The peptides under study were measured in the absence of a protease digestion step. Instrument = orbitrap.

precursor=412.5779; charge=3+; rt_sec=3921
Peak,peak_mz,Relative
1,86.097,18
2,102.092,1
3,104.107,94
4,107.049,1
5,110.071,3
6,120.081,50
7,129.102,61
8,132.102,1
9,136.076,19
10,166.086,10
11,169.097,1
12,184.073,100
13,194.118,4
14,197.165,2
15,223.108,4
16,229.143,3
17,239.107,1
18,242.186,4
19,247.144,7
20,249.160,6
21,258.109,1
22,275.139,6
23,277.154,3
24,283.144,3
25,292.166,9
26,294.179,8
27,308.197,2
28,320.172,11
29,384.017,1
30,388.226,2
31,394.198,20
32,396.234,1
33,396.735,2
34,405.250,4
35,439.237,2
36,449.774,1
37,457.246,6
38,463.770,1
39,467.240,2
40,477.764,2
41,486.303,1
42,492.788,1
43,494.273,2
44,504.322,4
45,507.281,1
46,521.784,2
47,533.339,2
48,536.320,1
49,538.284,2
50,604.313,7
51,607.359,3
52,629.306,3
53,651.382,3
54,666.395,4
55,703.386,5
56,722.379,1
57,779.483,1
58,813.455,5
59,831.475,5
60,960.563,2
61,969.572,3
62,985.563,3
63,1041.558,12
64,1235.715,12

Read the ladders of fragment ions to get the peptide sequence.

Precursor at m/z 412.5779 and 3+, hence neutral mass 1234.712 Da.

Here is the y series, read from the C-terminus and starting from water plus a proton (19.018):
y1 166.086: +147.068 = F
y2 294.179: +128.093 = K
y3 457.246: +163.067 = Y
y4 604.313: +147.067 = F
y5 703.386: +99.073 = V
y6 831.475: +128.089 = K
Step from the last y ion to MH+: 404.24 = a gap of unknown composition

b series, read from the N-terminus, starting from a proton (1.007):
b2 292.166: +291.159 = perhaps K + Y (order unknown)
b3 405.250: +113.084 = L/I
b4 533.339: +128.089 = K
b6 779.483: +246.144 = perhaps F + V (order unknown)
What remains between the final b ion and the whole peptide (MH+, less water)? 438.23 = a gap of unknown composition

These steps get as far as <291.159>LKVFYKF, leaving the gaps open. L is written for L/I.

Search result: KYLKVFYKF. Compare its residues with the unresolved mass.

Gap 291.159 -> KY (291.158)
The peptide's calculated mass is 1234.711 Da.

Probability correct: 99%
Annotated peaks:
mz,ion
86.097,imm L/I
120.081,imm F
136.076,imm Y
166.086,y1
275.139,b2-17
277.154,y2-17
292.166,b2
294.179,y2
308.197,b5-17^2+
388.226,b3-17
405.250,b3
439.237,y3-18
457.246,y3
504.322,internal YLKV
533.339,b4
604.313,y4
703.386,y5
779.483,b6
831.475,y6
1235.715,parent